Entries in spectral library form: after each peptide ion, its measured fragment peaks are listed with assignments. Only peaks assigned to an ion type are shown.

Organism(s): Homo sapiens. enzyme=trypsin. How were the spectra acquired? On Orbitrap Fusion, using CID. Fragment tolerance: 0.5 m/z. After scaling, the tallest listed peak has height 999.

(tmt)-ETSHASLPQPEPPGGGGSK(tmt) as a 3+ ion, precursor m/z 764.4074
376.26: 118 "y1" / 443.47: 999 "y8(2+)"
556.63: 211 "y10(2+)" / 591.04: 392 "b9(2+)"
634.45: 114 "y5" / 669.04: 719 "y12(2+)"
703.92: 526 "b11(2+)" / 743.33: 132 "b12-H2O(2+)"
752.32: 214 "b12(2+)" / 755.61: 311 "b5"
849.40: 108 "b15-NH3(2+) or b15-H2O(2+)" / 885.50: 460 "y8"
937.46: 110 "b7-H2O" / 955.51: 472 "b7"
956.66: 139 "b7 13C" / 1111.47: 175 "y10"
1112.62: 132 "y10 13C" / 1180.51: 137 "b9"
1239.66: 136 "y11" / 1406.81: 200 "b11"
1407.72: 138 "b11 13C"
Posterior probability: 0.99

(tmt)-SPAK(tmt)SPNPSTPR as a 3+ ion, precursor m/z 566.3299
317.18: 245 "b1" / 422.01: 173 "b4(2+)"
461.06: 92 "y11(3+)" / 465.49: 266 "b5(2+)"
539.37: 146 "y5-H2O" / 557.29: 999 "y5"
558.12: 194 "y5 13C" / 560.45: 422 "p-H2O(3+)"
570.93: 236 "b7(2+)" / 654.06: 130 "b9-H2O(2+)"
691.08: 858 "y11(2+)" / 704.49: 120 "b10-H2O(2+)"
713.55: 310 "b10(2+)" / 761.94: 117 "b11(2+)"
Posterior probability: 0.99